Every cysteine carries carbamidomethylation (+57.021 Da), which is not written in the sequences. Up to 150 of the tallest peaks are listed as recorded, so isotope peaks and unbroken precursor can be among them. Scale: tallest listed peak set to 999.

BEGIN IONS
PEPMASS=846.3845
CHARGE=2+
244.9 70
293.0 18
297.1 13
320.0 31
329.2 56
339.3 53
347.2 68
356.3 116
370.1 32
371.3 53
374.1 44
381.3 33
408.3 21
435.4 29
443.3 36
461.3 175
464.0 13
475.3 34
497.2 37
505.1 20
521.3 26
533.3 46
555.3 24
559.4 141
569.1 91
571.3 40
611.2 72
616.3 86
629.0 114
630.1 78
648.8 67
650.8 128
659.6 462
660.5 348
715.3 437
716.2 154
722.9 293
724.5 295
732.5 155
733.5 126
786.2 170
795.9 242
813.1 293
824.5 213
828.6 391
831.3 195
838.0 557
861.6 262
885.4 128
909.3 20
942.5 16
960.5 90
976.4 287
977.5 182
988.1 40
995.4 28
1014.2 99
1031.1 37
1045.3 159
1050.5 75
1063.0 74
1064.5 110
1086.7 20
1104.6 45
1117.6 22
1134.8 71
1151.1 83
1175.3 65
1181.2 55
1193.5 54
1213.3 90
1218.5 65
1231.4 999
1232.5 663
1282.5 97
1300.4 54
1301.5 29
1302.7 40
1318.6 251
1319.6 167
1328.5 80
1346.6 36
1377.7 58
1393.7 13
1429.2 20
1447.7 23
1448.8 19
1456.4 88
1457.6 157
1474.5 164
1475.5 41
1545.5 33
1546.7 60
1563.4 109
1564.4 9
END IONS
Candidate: TE(+14.02)ESPASDEAGEKEAK
Est. probability: 0.90
Close rivals: none in contention
Molecular formula: C68H110N18O32 | Error: +0.6 ppm | Bonds covered: 12 of 15 | Precursor neutral mass: 1690.754 Da
Ion assignments: b2 at 244.9 | y3-H2O at 329.2 | y3 at 347.2 | b3-H2O at 356.3 | b3 at 374.1 | b4-H2O at 443.3 | b4 at 461.3 | y4 at 475.3 | b6-H2O at 611.2 | y12++ at 616.3 | b6 at 629.0 | y13-H2O++ at 650.8 | y13++ at 659.6 | y7-NH3 or y14-H2O++ at 715.3 | y14++ at 724.5 | y7 at 732.5 | y15++ at 795.9 | b8 at 831.3 | y8 at 861.6 | b9-H2O at 942.5 | b9 at 960.5 | y9 at 976.4 | y9 iso1 at 977.5 | y11-NH3 at 1117.6 | y12 at 1231.4 | y12 iso1 at 1232.5 | y13 at 1318.6 | y13 iso1 at 1319.6 | b13-NH3 at 1328.5 | y14 at 1447.7 | y14 iso1 at 1448.8 | b14-NH3 at 1457.6 | b14 at 1474.5 | b14 iso1 at 1475.5 | b15 at 1545.5

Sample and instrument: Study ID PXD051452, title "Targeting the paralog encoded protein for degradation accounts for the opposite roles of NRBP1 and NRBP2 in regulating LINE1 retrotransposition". Source organism: Homo sapiens. Experimental condition: strain: MCF-7; material: cells; extract: immunoprecipitate, in-gel trypsin digest. The digestion used trypsin. Low-resolution MS/MS; allow 0.5 m/z on fragment masses.